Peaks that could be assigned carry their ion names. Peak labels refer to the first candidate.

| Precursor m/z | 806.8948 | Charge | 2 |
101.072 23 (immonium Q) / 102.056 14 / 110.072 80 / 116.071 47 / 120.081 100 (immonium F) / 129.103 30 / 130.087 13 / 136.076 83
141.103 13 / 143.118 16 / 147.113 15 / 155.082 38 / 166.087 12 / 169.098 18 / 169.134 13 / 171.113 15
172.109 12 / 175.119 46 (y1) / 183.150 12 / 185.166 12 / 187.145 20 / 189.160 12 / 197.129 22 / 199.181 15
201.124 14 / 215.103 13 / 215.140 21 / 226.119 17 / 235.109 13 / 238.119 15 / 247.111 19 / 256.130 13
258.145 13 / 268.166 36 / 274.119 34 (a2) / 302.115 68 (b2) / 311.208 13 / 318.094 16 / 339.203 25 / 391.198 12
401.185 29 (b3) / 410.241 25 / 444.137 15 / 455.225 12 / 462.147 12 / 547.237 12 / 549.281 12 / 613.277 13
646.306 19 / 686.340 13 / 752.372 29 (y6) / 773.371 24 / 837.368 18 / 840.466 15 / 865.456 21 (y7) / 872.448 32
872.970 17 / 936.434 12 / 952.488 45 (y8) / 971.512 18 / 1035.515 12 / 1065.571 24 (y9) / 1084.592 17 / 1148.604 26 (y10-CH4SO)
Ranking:
- DWVM[Oxidation]LSLSNFTQR | almost certain
Theoretical neutral mass: 1611.7715 Da | Precursor mass error: +2.2 ppm | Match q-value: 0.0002 | Organism: Homo sapiens | Measured neutral mass: 1611.775 Da | Residues the ladder does not order: D1-W2, S8-Q12

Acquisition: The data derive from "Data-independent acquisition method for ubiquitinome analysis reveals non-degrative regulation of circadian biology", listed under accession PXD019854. The sample was taken from Homo sapiens. Conditions of this sample: strain: U2OS; material: cells; treatment: MG132 (proteasome inhibitor); dose: 10 µM; time: 4 h; medium: DMEM with 10% fetal bovine serum; extract: diGly (K-ε-GG) antibody enrichment; fraction: pool P1. Cleavage enzyme: trypsin. The peptide ions were fragmented by HCD; the mass spectrometer was Q Exactive.